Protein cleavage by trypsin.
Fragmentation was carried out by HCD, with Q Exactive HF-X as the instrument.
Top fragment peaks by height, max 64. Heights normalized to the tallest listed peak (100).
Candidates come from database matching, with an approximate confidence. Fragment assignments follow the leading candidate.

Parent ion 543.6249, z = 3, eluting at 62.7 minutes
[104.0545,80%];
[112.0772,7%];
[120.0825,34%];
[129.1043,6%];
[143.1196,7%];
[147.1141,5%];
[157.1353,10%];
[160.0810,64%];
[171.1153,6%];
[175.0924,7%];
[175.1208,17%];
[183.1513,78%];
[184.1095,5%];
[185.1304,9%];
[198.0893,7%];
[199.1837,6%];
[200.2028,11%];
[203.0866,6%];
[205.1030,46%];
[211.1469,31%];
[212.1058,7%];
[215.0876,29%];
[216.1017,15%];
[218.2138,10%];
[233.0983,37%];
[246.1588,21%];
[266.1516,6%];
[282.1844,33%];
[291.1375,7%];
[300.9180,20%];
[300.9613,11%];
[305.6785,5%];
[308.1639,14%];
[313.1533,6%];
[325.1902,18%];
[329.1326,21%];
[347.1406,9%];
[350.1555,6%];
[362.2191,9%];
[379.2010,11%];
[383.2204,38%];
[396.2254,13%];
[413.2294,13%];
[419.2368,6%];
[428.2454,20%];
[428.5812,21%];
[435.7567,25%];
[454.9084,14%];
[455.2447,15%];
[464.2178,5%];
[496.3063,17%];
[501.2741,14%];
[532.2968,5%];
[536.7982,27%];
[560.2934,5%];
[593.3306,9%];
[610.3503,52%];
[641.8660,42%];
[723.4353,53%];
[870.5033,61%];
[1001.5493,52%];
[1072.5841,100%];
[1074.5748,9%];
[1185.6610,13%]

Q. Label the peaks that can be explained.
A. y1 (175.12), y2 (246.16), y3 (383.22), y4 (496.31), y5 (610.35), y5^2+ (305.68), y6 (723.44), y6^2+ (362.22), y7 (870.50), y7^2+ (435.76), y8 (1001.55), y8^2+ (501.27), y9 (1072.58), y9^2+ (536.80), y10 (1185.66), y11^2+ (641.87), y11^3+ (428.25), b2 (233.10), b3 (347.14), b2-H2O (215.09), b3-H2O (329.13), a2 (205.10), internal-IA-CO (157.14), internal-AM-CO (175.09), internal-PI-CO (183.15), internal-NP-CO (184.11), internal-IA (185.13), internal-TN-H2O (198.09), internal-AM (203.09), internal-PI (211.15), internal-NP (212.11), internal-TN (216.10), internal-PIA (282.18), internal-TNP (313.15), internal-NPI (325.19), internal-AMF (350.16), internal-PIAM (413.23), internal-PIAMF (560.29), imm. M (104.05), imm. F (120.08), y11^3+ iso1 (428.58)

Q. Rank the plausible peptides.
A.
* MTNPIAMFLNIHAR (confidence 0.99)